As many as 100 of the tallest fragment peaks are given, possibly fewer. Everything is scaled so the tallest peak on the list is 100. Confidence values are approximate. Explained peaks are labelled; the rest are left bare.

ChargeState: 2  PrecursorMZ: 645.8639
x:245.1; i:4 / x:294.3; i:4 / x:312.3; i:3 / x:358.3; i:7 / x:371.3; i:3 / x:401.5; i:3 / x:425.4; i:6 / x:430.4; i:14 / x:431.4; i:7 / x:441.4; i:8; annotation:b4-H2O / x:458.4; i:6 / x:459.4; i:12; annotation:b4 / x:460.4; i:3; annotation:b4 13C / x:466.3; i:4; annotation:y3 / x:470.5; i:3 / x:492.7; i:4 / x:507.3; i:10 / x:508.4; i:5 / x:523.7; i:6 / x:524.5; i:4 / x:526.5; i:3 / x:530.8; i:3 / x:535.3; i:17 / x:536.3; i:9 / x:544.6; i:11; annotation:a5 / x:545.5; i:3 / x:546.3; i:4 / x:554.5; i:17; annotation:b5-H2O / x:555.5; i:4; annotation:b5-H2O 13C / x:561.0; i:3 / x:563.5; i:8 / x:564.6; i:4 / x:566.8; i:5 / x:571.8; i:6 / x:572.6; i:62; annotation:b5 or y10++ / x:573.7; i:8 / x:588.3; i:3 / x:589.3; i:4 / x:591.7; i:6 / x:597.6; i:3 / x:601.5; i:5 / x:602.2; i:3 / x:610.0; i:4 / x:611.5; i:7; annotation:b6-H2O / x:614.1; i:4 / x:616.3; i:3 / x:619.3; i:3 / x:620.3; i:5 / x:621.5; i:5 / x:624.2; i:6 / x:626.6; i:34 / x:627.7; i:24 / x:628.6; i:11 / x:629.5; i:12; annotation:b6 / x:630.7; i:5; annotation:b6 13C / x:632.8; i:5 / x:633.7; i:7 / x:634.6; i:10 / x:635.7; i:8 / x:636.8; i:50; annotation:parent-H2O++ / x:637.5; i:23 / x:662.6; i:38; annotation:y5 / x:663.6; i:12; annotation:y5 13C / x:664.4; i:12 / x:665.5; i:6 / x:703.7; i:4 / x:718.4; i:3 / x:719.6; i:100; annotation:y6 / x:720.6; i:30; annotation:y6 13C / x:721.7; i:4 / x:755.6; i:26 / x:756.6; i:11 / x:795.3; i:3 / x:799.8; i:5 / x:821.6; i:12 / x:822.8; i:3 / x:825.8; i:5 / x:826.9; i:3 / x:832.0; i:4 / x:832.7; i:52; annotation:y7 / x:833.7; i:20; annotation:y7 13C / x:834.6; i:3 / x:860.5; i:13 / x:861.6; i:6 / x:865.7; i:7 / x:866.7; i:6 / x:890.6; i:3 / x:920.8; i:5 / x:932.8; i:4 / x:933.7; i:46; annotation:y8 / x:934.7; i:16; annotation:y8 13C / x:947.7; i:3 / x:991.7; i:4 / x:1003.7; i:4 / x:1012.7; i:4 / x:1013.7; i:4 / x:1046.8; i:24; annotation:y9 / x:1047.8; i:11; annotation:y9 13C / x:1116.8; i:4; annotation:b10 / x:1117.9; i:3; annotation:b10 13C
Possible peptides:
  FPLTLGPVYQR - almost certain
Elemental formula: C62H95N15O15; Calculated mass: 1289.7132 Da; Matched intensity: 52%; Observed mass: 1289.713 Da; Order not shown by the fragments: F1-P2, P7-V8, Y9-Q10

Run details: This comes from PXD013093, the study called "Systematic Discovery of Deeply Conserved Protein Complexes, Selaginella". The sample was prepared from Selaginella moellendorffii. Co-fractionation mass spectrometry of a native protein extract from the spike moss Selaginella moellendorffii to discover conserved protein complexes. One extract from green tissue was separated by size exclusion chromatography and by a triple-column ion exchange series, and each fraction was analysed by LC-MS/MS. Experimental condition: run type: fraction series; material: green tissue; extract: native protein extract, size exclusion chromatography; fraction: SEC fraction 20. Enzymatic digestion was performed using trypsin. The peptides were measured on Orbitrap Fusion Lumos. Fragment tolerance: 0.5 m/z.